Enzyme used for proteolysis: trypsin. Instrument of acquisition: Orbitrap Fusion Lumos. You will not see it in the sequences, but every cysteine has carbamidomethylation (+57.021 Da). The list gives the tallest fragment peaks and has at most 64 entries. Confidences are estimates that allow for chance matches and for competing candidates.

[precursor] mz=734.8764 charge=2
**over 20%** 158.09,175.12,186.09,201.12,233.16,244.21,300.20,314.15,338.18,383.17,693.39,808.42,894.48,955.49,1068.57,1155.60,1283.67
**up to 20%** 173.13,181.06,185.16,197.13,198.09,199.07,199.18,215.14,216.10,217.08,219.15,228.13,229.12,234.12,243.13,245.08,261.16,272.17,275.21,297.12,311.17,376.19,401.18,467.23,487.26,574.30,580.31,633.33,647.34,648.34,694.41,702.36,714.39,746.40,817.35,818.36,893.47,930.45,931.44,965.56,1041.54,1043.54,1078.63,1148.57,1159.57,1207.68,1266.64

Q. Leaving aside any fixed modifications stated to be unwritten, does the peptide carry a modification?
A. No reportable modification.

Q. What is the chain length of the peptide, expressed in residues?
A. It has 12 residues.

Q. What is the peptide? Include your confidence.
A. NAQSIFDLIEYR
Match confidence: confident, 99%
Competing matches: none in contention

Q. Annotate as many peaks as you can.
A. 158.09 a(2); 173.13 int SI-CO; 175.12 y(1); 186.09 b(2); 198.09 int QS-H2O; 201.12 int SI; 215.14 int IE-CO; 216.10 int QS; 229.12 int DL; 233.16 int IF-CO; 243.13 int IE; 261.16 int IF; 297.12 b(3)-NH3; 314.15 b(3); 338.18 y(2); 376.19 int IFD; 383.17 b(4)-H2O; 401.18 b(4); 467.23 y(3); 580.31 y(4); 633.33 y(10)-H2O++; 693.39 y(5); 808.42 y(6); 955.49 y(7); 1068.57 y(8); 1155.60 y(9); 1266.64 y(10)-NH3; 1283.67 y(10)

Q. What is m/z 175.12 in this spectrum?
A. m/z 175.12: y(1), the last residue (R), charge 1+.

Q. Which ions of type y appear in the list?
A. y1, y2, y3, y4, y5, y6, y7, y8, y9 and y10.

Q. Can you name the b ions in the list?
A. b2, b3 and b4.

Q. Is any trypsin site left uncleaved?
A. None were missed.